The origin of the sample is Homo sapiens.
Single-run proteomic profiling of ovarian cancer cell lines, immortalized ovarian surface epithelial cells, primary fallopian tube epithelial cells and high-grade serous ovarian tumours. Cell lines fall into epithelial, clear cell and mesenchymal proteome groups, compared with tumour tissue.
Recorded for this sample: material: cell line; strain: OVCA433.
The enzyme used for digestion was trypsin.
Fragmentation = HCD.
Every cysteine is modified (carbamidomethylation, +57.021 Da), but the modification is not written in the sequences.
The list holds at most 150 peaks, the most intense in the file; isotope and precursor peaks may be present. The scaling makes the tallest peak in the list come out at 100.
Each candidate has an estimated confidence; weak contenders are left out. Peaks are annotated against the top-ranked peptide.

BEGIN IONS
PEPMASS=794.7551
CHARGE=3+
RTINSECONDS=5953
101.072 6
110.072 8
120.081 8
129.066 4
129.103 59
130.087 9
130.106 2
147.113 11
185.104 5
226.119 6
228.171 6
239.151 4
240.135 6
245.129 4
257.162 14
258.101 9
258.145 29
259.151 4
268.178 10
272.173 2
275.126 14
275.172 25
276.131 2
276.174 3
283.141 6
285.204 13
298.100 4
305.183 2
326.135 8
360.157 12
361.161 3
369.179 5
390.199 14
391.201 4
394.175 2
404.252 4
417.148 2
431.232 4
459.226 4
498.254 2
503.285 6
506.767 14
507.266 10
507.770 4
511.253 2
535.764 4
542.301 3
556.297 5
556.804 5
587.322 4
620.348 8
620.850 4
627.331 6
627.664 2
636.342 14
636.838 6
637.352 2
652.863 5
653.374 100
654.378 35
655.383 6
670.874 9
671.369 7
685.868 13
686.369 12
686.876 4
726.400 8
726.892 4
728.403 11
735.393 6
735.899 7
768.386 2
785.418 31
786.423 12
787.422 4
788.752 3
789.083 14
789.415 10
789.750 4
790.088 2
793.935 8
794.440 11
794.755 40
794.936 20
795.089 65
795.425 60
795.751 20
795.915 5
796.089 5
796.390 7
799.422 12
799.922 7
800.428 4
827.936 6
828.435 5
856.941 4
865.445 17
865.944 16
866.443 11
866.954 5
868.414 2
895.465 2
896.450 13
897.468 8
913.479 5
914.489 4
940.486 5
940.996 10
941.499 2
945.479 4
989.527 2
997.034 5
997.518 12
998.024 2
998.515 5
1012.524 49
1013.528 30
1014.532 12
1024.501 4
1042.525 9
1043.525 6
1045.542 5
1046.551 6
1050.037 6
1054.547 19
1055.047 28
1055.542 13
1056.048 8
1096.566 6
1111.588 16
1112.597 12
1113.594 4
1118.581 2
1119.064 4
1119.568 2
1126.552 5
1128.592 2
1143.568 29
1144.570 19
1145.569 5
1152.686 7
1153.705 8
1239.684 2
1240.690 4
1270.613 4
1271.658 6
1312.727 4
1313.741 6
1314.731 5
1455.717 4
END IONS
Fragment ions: 147.11 (y1) | 275.17 (y2) | 390.20 (y3) | 503.29 (y4) | 728.40 (y6) | 785.42 (y7) | 913.48 (y8) | 1042.53 (y9) | 1143.57 (y10) | 1271.66 (y11) | 636.34 (y11^2+) | 685.87 (y12^2+) | 865.45 (y15^2+) | 285.20 (b2) | 653.37 (b6) | 1012.52 (b9) | 506.77 (b9^2+) | 1111.59 (b10) | 556.30 (b10^2+) | 1239.68 (b11) | 620.35 (b11^2+) | 670.87 (b12^2+) | 735.39 (b13^2+) | 799.42 (b14^2+) | 827.94 (b15^2+) | 940.49 (b17^2+) | 997.03 (b18^2+) | 1054.55 (b19^2+) | 1118.58 (b20^2+) | 129.10 (y1-H2O) | 130.09 (y1-NH3) | 257.16 (y2-H2O) | 258.15 (y2-NH3) | 768.39 (y7-NH3) | 895.47 (y8-H2O) | 896.45 (y8-NH3) | 1024.50 (y9-H2O) | 1126.55 (y10-NH3) | 627.33 (y11-H2O^2+) | 856.94 (y15-NH3^2+) | 1119.06 (y20-NH3^2+) | 268.18 (b2-NH3) | 498.25 (b9-NH3^2+) | 1045.54 (b19-H2O^2+) | 788.75 (parent-H2O^3+) | 789.08 (parent-NH3^3+) | 794.76 (parent^3+) | 226.12 (int(PQ)) | 228.17 (int(VK)) | 245.13 (int(PF)) | 283.14 (int(QGP)) | 360.16 (int(DPF)) | 369.18 (int(PVGD)) | 459.23 (int(PFDV)) | 587.32 (int(PFDVK)) | 101.07 (Q immonium) | 120.08 (F immonium) | 130.11 (y1-H2O iso1) | 259.15 (y2-NH3 iso1) | 276.17 (y2 iso1) | 361.16 (int(DPF) iso1) | 391.20 (y3 iso1) | 507.27 (b9^2+ iso1) | 507.77 (b9^2+ iso2) | 556.80 (b10^2+ iso1) | 620.85 (b11^2+ iso1) | 654.38 (b6 iso1) | 655.38 (b6 iso2) | 686.37 (y12^2+ iso1) | 686.88 (y12^2+ iso2) | 735.90 (b13^2+ iso1) | 786.42 (y7 iso1) | 787.42 (y7 iso2) | 789.42 (parent-NH3^3+ iso1) | 789.75 (parent-NH3^3+ iso2) | 790.09 (parent-NH3^3+ iso3) | 795.09 (parent^3+ iso1) | 795.43 (parent^3+ iso2) | 799.92 (b14^2+ iso1) | 800.43 (b14^2+ iso2) | 828.44 (b15^2+ iso1) | 865.94 (y15^2+ iso1) | 866.44 (y15^2+ iso2) | 914.49 (y8 iso1) | 1013.53 (b9 iso1) | 1014.53 (b9 iso2) | 1043.53 (y9 iso1) | 1055.05 (b19^2+ iso1) | 1055.54 (b19^2+ iso2) | 1056.05 (b19^2+ iso3) | 1112.60 (b10 iso1) | 1113.59 (b10 iso2) | 1119.57 (y20-NH3^2+ iso1) | 1144.57 (y10 iso1) | 1145.57 (y10 iso2)
Hits: {"KRPVGDPFDVKTEQGPQIDQK": 0.99}
Modifications: none; Theoretical neutral mass: 2381.2339 Da; Explained intensity: 79%; Cleavages seen: 13 of 20; Source protein: Retinaldehyde dehydrogenase 3 (ALDH1A3, P47895); Residues: 340-360; Organism: Homo sapiens; Measured neutral mass: 2381.243 Da; Residues whose order the peaks leave open: K1-R2, P3-D6, P7-D9, P16-Q17